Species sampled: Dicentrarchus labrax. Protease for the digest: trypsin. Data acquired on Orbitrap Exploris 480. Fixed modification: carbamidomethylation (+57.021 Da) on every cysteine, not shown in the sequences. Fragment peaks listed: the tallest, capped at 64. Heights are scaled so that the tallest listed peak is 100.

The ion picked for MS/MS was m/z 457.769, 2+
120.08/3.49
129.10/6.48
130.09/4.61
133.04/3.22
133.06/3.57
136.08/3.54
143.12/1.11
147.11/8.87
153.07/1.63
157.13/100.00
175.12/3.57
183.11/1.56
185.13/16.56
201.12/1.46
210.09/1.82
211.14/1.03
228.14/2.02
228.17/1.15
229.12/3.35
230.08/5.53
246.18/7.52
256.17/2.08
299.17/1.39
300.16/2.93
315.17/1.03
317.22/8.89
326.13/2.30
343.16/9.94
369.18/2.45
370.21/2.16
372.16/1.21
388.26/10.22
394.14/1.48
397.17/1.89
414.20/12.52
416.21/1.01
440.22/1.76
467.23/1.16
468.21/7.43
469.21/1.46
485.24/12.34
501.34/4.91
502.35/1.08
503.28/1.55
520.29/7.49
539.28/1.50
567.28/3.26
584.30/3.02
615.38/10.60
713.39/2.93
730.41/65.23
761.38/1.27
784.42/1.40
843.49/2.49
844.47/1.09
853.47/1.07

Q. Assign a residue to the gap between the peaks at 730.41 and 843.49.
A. Measured gap 113.08 versus residue mass 113.08: a match to leucine or isoleucine (L/I).

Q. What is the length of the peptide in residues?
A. Length: 9 residues.

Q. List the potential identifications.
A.
1. AIDNLAAVK 0.99

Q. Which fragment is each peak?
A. a2 157.13 | y7 730.41 | b2 185.13 | b4 414.20 | y6 615.38 | y4 388.26 | int IDN 343.16 | y3 317.22 | y1 147.11 | y2 246.18 | y1-H2O 129.10 | int DN 230.08 | y5 501.34 | y1-NH3 130.09 | int ID 229.12 | y7-NH3 713.39 | b3 300.16 | y8 843.49 | int NLAA 370.21 | int LAA 256.17 | b4-NH3 397.17 | int ID-CO 201.12 | int NLA 299.17 | y2-H2O 228.17

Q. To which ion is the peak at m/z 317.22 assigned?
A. At m/z 317.22 the ion is y3, which denotes the last 3 residues (AVK), charge 1+.

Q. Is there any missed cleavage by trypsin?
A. No.